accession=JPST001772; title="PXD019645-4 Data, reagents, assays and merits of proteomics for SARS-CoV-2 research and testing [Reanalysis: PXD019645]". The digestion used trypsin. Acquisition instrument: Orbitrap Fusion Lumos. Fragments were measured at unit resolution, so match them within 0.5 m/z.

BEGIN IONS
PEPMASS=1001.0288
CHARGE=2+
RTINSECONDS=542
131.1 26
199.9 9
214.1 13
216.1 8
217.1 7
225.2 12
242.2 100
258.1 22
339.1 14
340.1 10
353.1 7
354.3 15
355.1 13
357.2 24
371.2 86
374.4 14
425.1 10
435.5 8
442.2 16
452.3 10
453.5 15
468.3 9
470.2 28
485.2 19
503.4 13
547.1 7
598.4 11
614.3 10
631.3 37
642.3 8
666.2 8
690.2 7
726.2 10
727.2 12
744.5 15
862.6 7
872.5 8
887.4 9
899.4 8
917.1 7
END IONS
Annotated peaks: {"y3 +NIK": 374.4, "y4 +E": 503.4, "y5 +K": 631.3, "y6 +L": 744.5, "y7 +Q": 872.5, "b2 +LQ": 242.2, "b3 +E": 371.2, "b4 +V": 470.2, "y3-NH3": 357.2, "y5-NH3": 614.3, "b2-NH3": 225.2, "b3-H2O": 353.1, "b3-NH3": 354.3, "b4-H2O": 452.3, "b4-NH3": 453.5, "b15-H2O++": 862.6, "a2": 214.1, "a4": 442.2}
Peptide: LQEVLQSESDQLKENIK (99%)
Modifications: none
Molecular formula: C85H145N23O32
Mass error: +0.2 ppm
Bonds covered: 8 of 16
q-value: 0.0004
Neutral mass: 2000.043 Da
Stretches of unproven order: L1-Q2, L5-D10, N15-K17